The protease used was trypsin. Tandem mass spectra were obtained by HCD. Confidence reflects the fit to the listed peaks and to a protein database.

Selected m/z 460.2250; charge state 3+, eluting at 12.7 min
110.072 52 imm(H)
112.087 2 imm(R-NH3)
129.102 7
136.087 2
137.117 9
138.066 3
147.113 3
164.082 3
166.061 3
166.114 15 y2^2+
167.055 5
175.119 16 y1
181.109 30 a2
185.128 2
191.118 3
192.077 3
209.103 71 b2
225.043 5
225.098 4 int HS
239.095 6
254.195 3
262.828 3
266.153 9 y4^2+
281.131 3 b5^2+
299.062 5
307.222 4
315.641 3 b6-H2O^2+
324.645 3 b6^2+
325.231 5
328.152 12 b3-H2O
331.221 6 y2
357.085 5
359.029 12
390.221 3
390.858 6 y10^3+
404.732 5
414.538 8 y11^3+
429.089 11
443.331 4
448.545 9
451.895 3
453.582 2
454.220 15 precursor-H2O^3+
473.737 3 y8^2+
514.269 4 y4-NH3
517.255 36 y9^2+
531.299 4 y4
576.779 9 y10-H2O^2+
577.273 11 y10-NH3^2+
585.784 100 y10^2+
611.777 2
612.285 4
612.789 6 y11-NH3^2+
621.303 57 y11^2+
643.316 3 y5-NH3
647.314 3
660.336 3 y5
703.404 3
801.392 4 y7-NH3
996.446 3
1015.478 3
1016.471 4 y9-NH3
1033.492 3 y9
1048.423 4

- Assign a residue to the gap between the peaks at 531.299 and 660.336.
  Gap 129.037: glutamate (E), residue mass 129.043.

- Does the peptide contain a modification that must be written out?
  No, there is none to report.

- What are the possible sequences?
  1. HAHSQSAEAERR (0.99)